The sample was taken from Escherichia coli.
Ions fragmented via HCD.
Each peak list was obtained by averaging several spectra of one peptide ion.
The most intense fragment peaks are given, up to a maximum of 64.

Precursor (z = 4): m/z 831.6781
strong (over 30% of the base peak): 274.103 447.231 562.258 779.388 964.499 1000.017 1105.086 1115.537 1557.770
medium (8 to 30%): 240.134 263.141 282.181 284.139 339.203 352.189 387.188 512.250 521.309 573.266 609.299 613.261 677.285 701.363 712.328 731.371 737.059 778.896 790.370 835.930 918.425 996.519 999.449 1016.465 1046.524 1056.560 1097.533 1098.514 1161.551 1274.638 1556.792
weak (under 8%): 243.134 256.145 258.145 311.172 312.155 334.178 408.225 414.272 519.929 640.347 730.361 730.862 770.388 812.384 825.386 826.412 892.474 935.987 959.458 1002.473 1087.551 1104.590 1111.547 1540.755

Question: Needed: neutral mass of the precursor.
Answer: 3322.683 Da = 4 × (m/z − 1.00728).

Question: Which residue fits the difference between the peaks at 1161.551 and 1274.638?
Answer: The peaks are 113.087 apart, matching leucine or isoleucine (L/I) with residue mass 113.084.

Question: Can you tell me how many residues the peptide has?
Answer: It has 31 residues.

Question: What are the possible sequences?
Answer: SGELPVDNFGVPLAGSLIPWIDKQLDN[+0.9840]GQSR
Reliability: almost certain
Other contenders: -

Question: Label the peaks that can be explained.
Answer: 240.134 -> internal GSL-H2O, 243.134 -> internal EL, 256.145 -> internal PW-CO, 258.145 -> internal GSL, 274.103 -> b_3, 282.181 -> internal PLA, 284.139 -> internal PW, 312.155 -> internal PVD, 339.203 -> internal PLAG, 387.188 -> b_4, 447.231 -> y_4, 512.250 -> internal PWID, 519.929 -> y_13 3+, 562.258 -> y_5, 573.266 -> internal PVDNF, 640.347 -> internal PWIDK, 677.285 -> y_6, 730.862 -> y_12 2+, 731.371 -> y_12 2+ M+1, 737.059 -> y_20 3+, 770.388 -> y_13-H2O 2+, 779.388 -> y_13 2+, 790.370 -> y_7, 812.384 -> b_8, 835.930 -> y_14 2+, 892.474 -> y_15 2+, 918.425 -> y_8, 935.987 -> y_16 2+, 964.499 -> y_17 2+, 999.449 -> b_10-NH3, 1000.017 -> y_18 2+, 1016.465 -> b_10, 1046.524 -> y_9, 1056.560 -> y_19 2+, 1087.551 -> a_11, 1097.533 -> b_11-H2O, 1098.514 -> b_11-NH3, 1105.086 -> y_20 2+, 1115.537 -> b_11, 1161.551 -> y_10, 1274.638 -> y_11, 1540.755 -> b_16, 1557.770 -> y_13

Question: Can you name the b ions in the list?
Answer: b3, b4, b8, b10, b11 and b16.

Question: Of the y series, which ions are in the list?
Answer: y4, y5, y6, y7, y8, y9, y10, y11, y12, y13, y14, y15, y16, y17, y18, y19 and y20.

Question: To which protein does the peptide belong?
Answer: Aspartate-semialdehyde dehydrogenase (asd, P0A9Q9), residues 210 to 240.